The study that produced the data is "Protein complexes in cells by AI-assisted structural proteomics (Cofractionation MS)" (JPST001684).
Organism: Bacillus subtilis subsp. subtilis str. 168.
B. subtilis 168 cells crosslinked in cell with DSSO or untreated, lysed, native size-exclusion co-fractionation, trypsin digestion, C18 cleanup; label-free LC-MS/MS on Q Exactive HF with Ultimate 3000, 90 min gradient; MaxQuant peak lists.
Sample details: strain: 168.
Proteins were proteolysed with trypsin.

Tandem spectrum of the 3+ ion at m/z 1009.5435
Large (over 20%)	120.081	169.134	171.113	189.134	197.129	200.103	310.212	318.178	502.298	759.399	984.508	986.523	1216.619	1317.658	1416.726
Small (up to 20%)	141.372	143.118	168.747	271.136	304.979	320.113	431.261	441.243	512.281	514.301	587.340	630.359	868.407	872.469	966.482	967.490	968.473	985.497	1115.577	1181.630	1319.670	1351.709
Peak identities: 189.134 y1 | 318.178 y2 | 431.261 y3 | 502.298 y4 | 630.359 y5 | 759.399 y6 | 872.469 y7 | 986.523 y8 | 1115.577 y9 | 1216.619 y10 | 1317.658 y11 | 1416.726 y12 | 171.113 b2 | 441.243 b5 | 512.281 b6 | 984.508 b11 | 868.407 b10-NH3 | 966.482 b11-H2O | 967.490 b11-NH3 | 143.118 a2 | 169.134 int. VP-CO | 197.129 int. VP | 200.103 int. AQ | 310.212 int. PVI | 514.301 int. PVIFG | 120.081 imm F
Top hit: GIAQAANTTGVPVIFGIVTTENIEQAIER(+14.02), low, 45% or GIAQAANTTGVPVIFGIVTTENIEQAIE(+14.02)R, low, 40%
From protein: 6,7-dimethyl-8-ribityllumazine synthase (ribH, P11998)
Residues: 99-127
Species: Bacillus subtilis
Observed mass: 3025.609 Da